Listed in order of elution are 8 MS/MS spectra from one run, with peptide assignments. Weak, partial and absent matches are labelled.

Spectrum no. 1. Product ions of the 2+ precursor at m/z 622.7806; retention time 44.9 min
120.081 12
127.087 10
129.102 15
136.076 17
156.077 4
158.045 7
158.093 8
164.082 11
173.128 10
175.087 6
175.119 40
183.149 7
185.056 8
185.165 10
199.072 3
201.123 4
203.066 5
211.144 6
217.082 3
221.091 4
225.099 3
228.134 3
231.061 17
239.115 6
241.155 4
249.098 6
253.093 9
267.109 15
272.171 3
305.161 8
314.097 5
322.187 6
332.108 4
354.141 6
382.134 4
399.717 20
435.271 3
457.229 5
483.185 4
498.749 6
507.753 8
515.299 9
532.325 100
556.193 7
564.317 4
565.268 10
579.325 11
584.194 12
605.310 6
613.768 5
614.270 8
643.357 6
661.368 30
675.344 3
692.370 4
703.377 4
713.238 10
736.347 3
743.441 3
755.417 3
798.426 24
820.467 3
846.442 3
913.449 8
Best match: N[Deamidated]DTDHEPLFR
Assignment confidence: 99%
Alternative assignments: n/a
Taxon: Salpingoeca rosetta; Residues whose order the peaks leave open: none
Identified fragments:
120.081 12 immonium F
127.087 10 n/a
129.102 15 n/a
136.076 17 n/a
156.077 4 n/a
158.045 7 n/a
158.093 8 y(1)-NH3
164.082 11 n/a
173.128 10 n/a
175.087 6 n/a
175.119 40 y(1)
183.149 7 PL-CO internal
185.056 8 n/a
185.165 10 n/a
199.072 3 DT-H2O internal
201.123 4 n/a
203.066 5 a(2)
211.144 6 PL internal
217.082 3 DT internal
221.091 4 n/a
225.099 3 DH-CO internal
228.134 3 n/a
231.061 17 b(2)
239.115 6 HE-CO internal
241.155 4 n/a
249.098 6 HE-H2O internal
253.093 9 DH internal
267.109 15 HE internal
272.171 3 n/a
305.161 8 y(2)-NH3
314.097 5 b(3)-H2O
322.187 6 y(2)
332.108 4 b(3)
354.141 6 TDH internal
382.134 4 DHE internal
399.717 20 y(6)++
435.271 3 y(3)
457.229 5 y(7)++
483.185 4 TDHE internal
498.749 6 y(8)-H2O++
507.753 8 y(8)++
515.299 9 y(4)-NH3
532.325 100 y(4)
556.193 7 n/a
564.317 4 n/a
565.268 10 y(9)++
579.325 11 n/a
584.194 12 b(5)
605.310 6 n/a
613.768 5 n/a
614.270 8 precursor-NH3++
643.357 6 y(5)-H2O
661.368 30 y(5)
675.344 3 n/a
692.370 4 n/a
703.377 4 n/a
713.238 10 b(6)
736.347 3 n/a
743.441 3 n/a
755.417 3 n/a
798.426 24 y(6)
820.467 3 n/a
846.442 3 n/a
913.449 8 y(7)

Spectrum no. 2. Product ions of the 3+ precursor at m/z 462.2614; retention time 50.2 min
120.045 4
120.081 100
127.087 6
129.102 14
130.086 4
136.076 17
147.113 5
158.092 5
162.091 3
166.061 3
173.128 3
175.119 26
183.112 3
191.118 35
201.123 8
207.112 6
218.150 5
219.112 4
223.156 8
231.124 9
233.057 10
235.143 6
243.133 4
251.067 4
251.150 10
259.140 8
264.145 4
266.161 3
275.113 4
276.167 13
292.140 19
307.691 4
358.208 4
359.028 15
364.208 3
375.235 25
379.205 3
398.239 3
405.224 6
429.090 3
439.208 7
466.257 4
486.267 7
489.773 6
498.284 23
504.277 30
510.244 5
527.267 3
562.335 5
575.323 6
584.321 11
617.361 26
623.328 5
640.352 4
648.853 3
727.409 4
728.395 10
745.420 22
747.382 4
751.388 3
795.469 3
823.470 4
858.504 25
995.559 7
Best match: AFK[Carbamyl]HLQLEVTR
Assignment confidence: 65%
Alternative assignments: [Carbamyl]-AFKHLQLEVTR (20%)
Localization is not certain.
Taxon: Salpingoeca rosetta
Identified fragments for the first candidate:
120.045 4 n/a
120.081 100 immonium F
127.087 6 n/a
129.102 14 n/a
130.086 4 n/a
136.076 17 n/a
147.113 5 n/a
158.092 5 y(1)-NH3
162.091 3 n/a
166.061 3 n/a
173.128 3 VT-CO internal
175.119 26 y(1)
183.112 3 VT-H2O internal
191.118 35 a(2)
201.123 8 VT internal
207.112 6 n/a
218.150 5 n/a
219.112 4 b(2)
223.156 8 HL-CO internal
231.124 9 n/a
233.057 10 n/a
235.143 6 n/a
243.133 4 LE internal
251.067 4 n/a
251.150 10 HL internal
259.140 8 y(2)-NH3
264.145 4 n/a
266.161 3 n/a
275.113 4 n/a
276.167 13 y(2)
292.140 19 n/a
307.691 4 n/a
358.208 4 y(3)-NH3
359.028 15 n/a
364.208 3 y(6)-H2O++
375.235 25 y(3)
379.205 3 n/a
398.239 3 n/a
405.224 6 n/a
429.090 3 n/a
439.208 7 n/a
466.257 4 n/a
486.267 7 y(4)-H2O
489.773 6 y(8)-NH3++
498.284 23 y(8)++
504.277 30 y(4)
510.244 5 b(4)-NH3
527.267 3 b(4)
562.335 5 n/a
575.323 6 y(9)-NH3++
584.321 11 n/a
617.361 26 y(5)
623.328 5 b(5)-NH3
640.352 4 b(5)
648.853 3 y(10)-NH3++
727.409 4 y(6)-H2O
728.395 10 y(6)-NH3
745.420 22 y(6)
747.382 4 n/a
751.388 3 b(6)-NH3
795.469 3 n/a
823.470 4 n/a
858.504 25 y(7)
995.559 7 y(8)

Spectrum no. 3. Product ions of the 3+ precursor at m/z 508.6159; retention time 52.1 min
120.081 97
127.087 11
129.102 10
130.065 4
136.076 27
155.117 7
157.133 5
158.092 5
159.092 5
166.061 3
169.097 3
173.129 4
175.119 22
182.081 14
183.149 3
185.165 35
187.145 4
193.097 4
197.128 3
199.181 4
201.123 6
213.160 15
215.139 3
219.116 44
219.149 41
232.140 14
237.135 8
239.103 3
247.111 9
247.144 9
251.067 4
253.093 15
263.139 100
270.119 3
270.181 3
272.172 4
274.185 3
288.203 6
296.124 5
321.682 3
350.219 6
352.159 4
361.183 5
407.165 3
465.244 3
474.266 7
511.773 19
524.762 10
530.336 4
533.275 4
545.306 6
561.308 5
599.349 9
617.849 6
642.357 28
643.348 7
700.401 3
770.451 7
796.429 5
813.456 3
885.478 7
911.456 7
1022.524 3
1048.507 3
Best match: no confident match

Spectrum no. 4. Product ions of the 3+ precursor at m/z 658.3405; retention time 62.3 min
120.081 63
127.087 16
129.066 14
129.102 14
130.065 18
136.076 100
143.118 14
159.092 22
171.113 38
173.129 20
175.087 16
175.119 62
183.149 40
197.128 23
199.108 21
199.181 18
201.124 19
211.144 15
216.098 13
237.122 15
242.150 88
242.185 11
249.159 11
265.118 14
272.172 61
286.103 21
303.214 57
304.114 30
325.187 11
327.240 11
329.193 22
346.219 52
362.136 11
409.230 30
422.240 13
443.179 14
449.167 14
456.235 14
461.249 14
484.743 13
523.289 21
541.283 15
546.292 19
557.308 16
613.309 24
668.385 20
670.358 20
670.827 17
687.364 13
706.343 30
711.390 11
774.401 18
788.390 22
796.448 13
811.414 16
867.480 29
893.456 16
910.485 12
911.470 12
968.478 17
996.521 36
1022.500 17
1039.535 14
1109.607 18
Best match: no confident match

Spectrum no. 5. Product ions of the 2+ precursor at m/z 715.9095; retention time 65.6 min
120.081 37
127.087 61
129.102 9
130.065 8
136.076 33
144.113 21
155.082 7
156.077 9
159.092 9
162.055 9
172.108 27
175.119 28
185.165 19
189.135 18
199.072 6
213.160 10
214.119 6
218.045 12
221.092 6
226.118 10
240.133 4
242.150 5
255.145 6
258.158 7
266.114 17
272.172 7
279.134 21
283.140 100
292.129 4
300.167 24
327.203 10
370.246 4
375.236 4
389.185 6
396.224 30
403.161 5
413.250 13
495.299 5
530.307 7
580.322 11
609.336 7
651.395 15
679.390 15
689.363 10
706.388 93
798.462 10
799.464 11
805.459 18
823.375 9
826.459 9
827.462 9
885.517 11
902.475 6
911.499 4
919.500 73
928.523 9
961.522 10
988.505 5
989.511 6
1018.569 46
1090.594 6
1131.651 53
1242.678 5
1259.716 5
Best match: K[Carbamyl]QLVNVPSFTVR
Assignment confidence: 75%
Alternative assignments: [Carbamyl]-KQLVNVPSFTVR (15%)
Localization is not certain.
Taxon: Salpingoeca rosetta
Identified fragments for the first candidate:
120.081 37 immonium F
127.087 61 n/a
129.102 9 n/a
130.065 8 n/a
136.076 33 n/a
144.113 21 a(1)
155.082 7 n/a
156.077 9 n/a
159.092 9 n/a
162.055 9 n/a
172.108 27 n/a
175.119 28 y(1)
185.165 19 LV-CO internal
189.135 18 n/a
199.072 6 n/a
213.160 10 LV internal
214.119 6 VN internal
218.045 12 n/a
221.092 6 n/a
226.118 10 n/a
240.133 4 n/a
242.150 5 QL internal
255.145 6 n/a
258.158 7 n/a
266.114 17 n/a
272.172 7 a(2)
279.134 21 n/a
283.140 100 b(2)-NH3
292.129 4 n/a
300.167 24 b(2)
327.203 10 LVN internal
370.246 4 n/a
375.236 4 y(3)
389.185 6 n/a
396.224 30 b(3)-NH3
403.161 5 n/a
413.250 13 b(3)
495.299 5 n/a
530.307 7 n/a
580.322 11 n/a
609.336 7 y(5)
651.395 15 n/a
679.390 15 n/a
689.363 10 y(6)-NH3
706.388 93 y(6)
798.462 10 n/a
799.464 11 n/a
805.459 18 y(7)
823.375 9 n/a
826.459 9 n/a
827.462 9 n/a
885.517 11 n/a
902.475 6 y(8)-NH3
911.499 4 n/a
919.500 73 y(8)
928.523 9 n/a
961.522 10 n/a
988.505 5 n/a
989.511 6 n/a
1018.569 46 y(9)
1090.594 6 n/a
1131.651 53 y(10)
1242.678 5 y(11)-NH3
1259.716 5 y(11)

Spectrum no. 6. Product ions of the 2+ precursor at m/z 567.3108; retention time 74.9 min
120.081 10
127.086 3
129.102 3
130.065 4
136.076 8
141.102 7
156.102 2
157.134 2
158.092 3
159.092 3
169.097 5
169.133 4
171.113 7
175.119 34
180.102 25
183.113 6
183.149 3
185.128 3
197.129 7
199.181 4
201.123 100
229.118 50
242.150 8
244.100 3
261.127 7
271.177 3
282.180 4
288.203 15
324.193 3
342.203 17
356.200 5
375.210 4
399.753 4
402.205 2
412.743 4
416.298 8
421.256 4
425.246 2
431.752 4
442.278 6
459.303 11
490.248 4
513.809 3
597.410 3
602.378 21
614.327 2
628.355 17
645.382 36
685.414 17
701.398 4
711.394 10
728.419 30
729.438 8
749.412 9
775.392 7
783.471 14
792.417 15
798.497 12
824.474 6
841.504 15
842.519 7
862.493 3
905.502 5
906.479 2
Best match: DLLM[Oxidation]WK[Carbamyl]IR
Assignment confidence: 90%
Alternative assignments: n/a
Taxon: Salpingoeca rosetta; Residues whose order the peaks leave open: D1-L2
Identified fragments:
120.081 10 n/a
127.086 3 n/a
129.102 3 n/a
130.065 4 n/a
136.076 8 n/a
141.102 7 n/a
156.102 2 n/a
157.134 2 n/a
158.092 3 y(1)-NH3
159.092 3 immonium W
169.097 5 n/a
169.133 4 n/a
171.113 7 n/a
175.119 34 y(1)
180.102 25 n/a
183.113 6 n/a
183.149 3 n/a
185.128 3 n/a
197.129 7 n/a
199.181 4 n/a
201.123 100 a(2)
229.118 50 b(2)
242.150 8 n/a
244.100 3 n/a
261.127 7 LM[Oxidation] internal
271.177 3 y(2)-NH3
282.180 4 n/a
288.203 15 y(2)
324.193 3 b(3)-H2O
342.203 17 b(3)
356.200 5 n/a
375.210 4 n/a
399.753 4 n/a
402.205 2 n/a
412.743 4 n/a
416.298 8 n/a
421.256 4 n/a
425.246 2 n/a
431.752 4 n/a
442.278 6 y(3)-NH3
459.303 11 y(3)
490.248 4 n/a
513.809 3 n/a
597.410 3 n/a
602.378 21 n/a
614.327 2 n/a
628.355 17 y(4)-NH3
645.382 36 y(4)
685.414 17 n/a
701.398 4 n/a
711.394 10 n/a
728.419 30 y(5)-CH4SO
729.438 8 n/a
749.412 9 n/a
775.392 7 y(5)-NH3
783.471 14 n/a
792.417 15 y(5)
798.497 12 n/a
824.474 6 n/a
841.504 15 y(6)-CH4SO
842.519 7 n/a
862.493 3 n/a
905.502 5 y(6)
906.479 2 n/a

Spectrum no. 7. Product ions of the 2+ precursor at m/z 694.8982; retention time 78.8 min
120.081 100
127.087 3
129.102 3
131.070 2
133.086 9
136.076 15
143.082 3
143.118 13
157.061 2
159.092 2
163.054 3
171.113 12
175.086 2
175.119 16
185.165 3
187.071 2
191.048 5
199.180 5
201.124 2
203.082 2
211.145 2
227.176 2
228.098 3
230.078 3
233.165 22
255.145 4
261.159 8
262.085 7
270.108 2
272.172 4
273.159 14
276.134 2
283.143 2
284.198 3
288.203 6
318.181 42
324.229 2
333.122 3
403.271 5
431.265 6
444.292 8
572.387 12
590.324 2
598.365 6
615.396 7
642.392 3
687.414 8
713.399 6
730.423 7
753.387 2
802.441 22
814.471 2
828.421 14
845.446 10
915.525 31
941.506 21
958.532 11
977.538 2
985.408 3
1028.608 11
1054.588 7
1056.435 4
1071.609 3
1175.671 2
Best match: GLFIIDDK[Carbamyl]GVLR
Assignment confidence: 90%
Alternative assignments: n/a
Taxon: Salpingoeca rosetta; Residues whose order the peaks leave open: G1-L2, G9-V10
Identified fragments:
120.081 100 immonium F
127.087 3 n/a
129.102 3 n/a
131.070 2 n/a
133.086 9 n/a
136.076 15 n/a
143.082 3 n/a
143.118 13 a(2)
157.061 2 n/a
159.092 2 n/a
163.054 3 n/a
171.113 12 b(2)
175.086 2 n/a
175.119 16 y(1)
185.165 3 n/a
187.071 2 n/a
191.048 5 n/a
199.180 5 II-CO internal
201.124 2 n/a
203.082 2 n/a
211.145 2 n/a
227.176 2 II internal
228.098 3 n/a
230.078 3 n/a
233.165 22 LF-CO internal
255.145 4 n/a
261.159 8 LF internal
262.085 7 n/a
270.108 2 n/a
272.172 4 n/a
273.159 14 n/a
276.134 2 n/a
283.143 2 n/a
284.198 3 n/a
288.203 6 y(2)
318.181 42 b(3)
324.229 2 n/a
333.122 3 n/a
403.271 5 a(4)
431.265 6 b(4)
444.292 8 y(4)
572.387 12 n/a
590.324 2 n/a
598.365 6 y(5)-NH3
615.396 7 y(5)
642.392 3 n/a
687.414 8 n/a
713.399 6 y(6)-NH3
730.423 7 y(6)
753.387 2 n/a
802.441 22 n/a
814.471 2 n/a
828.421 14 y(7)-NH3
845.446 10 y(7)
915.525 31 n/a
941.506 21 y(8)-NH3
958.532 11 y(8)
977.538 2 n/a
985.408 3 n/a
1028.608 11 n/a
1054.588 7 y(9)-NH3
1056.435 4 n/a
1071.609 3 y(9)
1175.671 2 n/a

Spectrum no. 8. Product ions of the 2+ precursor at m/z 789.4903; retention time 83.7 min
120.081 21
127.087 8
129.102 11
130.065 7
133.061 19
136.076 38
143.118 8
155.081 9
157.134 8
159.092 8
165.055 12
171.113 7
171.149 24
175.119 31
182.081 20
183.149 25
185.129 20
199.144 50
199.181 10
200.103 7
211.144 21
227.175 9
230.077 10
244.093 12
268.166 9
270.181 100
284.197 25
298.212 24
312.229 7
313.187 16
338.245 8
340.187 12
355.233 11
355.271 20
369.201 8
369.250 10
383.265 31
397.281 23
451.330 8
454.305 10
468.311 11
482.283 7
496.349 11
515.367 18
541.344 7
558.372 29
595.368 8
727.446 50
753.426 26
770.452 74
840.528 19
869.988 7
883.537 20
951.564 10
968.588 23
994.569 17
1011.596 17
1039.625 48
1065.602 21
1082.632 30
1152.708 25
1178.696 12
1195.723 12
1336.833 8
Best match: VVALLAQLPDLK[Carbamyl]VR
Assignment confidence: 90%
Alternative assignments: n/a
Taxon: Salpingoeca rosetta; Residues whose order the peaks leave open: P9-D10, L11-V13
Identified fragments:
120.081 21 n/a
127.087 8 n/a
129.102 11 n/a
130.065 7 n/a
133.061 19 n/a
136.076 38 n/a
143.118 8 VA-CO internal
155.081 9 n/a
157.134 8 AL-CO internal
159.092 8 n/a
165.055 12 n/a
171.113 7 VA internal
171.149 24 a(2)
175.119 31 y(1)
182.081 20 n/a
183.149 25 LP-CO internal
185.129 20 AL internal
199.144 50 b(2)
199.181 10 LL-CO internal
200.103 7 AQ internal
211.144 21 LP internal
227.175 9 LL internal
230.077 10 n/a
244.093 12 n/a
268.166 9 n/a
270.181 100 b(3)
284.197 25 VAL internal
298.212 24 ALL internal
312.229 7 n/a
313.187 16 LAQ internal
338.245 8 n/a
340.187 12 n/a
355.233 11 n/a
355.271 20 a(4)
369.201 8 n/a
369.250 10 ALLA internal
383.265 31 b(4)
397.281 23 VALL internal
451.330 8 n/a
454.305 10 n/a
468.311 11 n/a
482.283 7 n/a
496.349 11 b(5)
515.367 18 n/a
541.344 7 y(4)-NH3
558.372 29 y(4)
595.368 8 n/a
727.446 50 n/a
753.426 26 y(6)-NH3
770.452 74 y(6)
840.528 19 n/a
869.988 7 n/a
883.537 20 y(7)
951.564 10 n/a
968.588 23 n/a
994.569 17 y(8)-NH3
1011.596 17 y(8)
1039.625 48 n/a
1065.602 21 y(9)-NH3
1082.632 30 y(9)
1152.708 25 n/a
1178.696 12 y(10)-NH3
1195.723 12 y(10)
1336.833 8 n/a

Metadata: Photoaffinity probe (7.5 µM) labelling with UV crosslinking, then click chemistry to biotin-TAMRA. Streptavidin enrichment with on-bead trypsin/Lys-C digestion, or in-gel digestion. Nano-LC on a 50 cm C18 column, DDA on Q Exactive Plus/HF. Protease for the digest: trypsin.